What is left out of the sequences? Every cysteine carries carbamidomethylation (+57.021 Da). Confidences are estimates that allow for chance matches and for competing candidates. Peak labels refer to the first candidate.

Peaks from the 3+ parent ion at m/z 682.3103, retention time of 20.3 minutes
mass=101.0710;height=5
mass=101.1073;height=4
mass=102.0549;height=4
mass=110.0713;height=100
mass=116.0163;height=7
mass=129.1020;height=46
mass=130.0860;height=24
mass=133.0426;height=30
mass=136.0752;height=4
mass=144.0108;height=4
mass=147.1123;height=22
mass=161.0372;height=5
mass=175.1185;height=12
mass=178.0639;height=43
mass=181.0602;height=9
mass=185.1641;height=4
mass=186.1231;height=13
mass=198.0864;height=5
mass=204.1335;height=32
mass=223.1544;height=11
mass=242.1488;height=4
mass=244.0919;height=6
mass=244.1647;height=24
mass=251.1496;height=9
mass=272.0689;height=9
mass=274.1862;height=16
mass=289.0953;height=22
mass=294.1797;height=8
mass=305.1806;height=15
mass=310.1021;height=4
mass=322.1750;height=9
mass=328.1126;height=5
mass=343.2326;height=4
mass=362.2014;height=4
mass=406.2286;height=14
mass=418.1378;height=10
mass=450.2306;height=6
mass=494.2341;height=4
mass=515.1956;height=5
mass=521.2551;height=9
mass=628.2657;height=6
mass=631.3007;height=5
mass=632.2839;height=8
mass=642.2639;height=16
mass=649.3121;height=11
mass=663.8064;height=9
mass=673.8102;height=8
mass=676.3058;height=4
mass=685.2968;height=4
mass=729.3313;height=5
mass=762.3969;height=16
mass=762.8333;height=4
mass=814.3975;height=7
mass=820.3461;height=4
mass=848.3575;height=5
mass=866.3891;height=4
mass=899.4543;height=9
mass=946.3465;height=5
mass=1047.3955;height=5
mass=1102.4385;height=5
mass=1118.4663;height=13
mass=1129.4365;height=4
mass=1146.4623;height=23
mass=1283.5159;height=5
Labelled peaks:
- Imm-H, 110.0713
- y1-H2O+, 129.1020
- y2+, 204.1335
- a1+, 133.0426
- y1-NH3+, 130.0860
- b9+, 1146.4623
- y1+, 147.1123
- b2+, 289.0953
- b10++, 642.2639
- y7+, 762.3969
- y3+, 305.1806
- y4+, 406.2286
- a9+, 1118.4663
- y2-H2O+, 186.1231
- y6+, 649.3121
- int HI-CO, 223.1544
- b3+, 418.1378
- y5+, 521.2551
- b2-NH3+, 272.0689
- y8+, 899.4543
- int HI, 251.1496
- y6-NH3+, 632.2839
- y14++, 814.3975
- y8++, 450.2306
- int QD, 244.0919
- y6-H2O+, 631.3007
- Imm-Q, 101.0710
- b7+, 946.3465
- b10+, 1283.5159
- int PCRDTV, 729.3313
- b8+, 1047.3955
- b9-NH3+, 1129.4365
- int HIQD, 494.2341
- int IQ, 242.1488
- b12++, 762.8333
- Imm-E, 102.0549
- Imm-K, 101.1073
- p-H2O+++, 676.3058
- b13++, 820.3461
Ranking:
1. CQEPCRDTVHIQDTTGK - very high
PTMs: only the fixed ones
Theoretical neutral mass: 2043.9102 Da
Mass error: -0.6 ppm
Bonds covered: 12 of 16
From protein: Fibrinogen gamma chain (FGG, F6W2Y1)
Position in protein: 161-177
Organism: Equus caballus
Neutral mass: 2043.909 Da

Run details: The sample is from Equus caballus. Synovial fluid treated with hyaluronidase and filtered; native or ProteoMiner-depleted; trypsin (plus Lys-C for depleted) digestion; nanoLC Q Exactive, 60, 90 or 120 min gradients. Sample conditions: material: synovial fluid; extract: ProteoMiner depleted. Enzyme: trypsin. Data acquired on Q Exactive.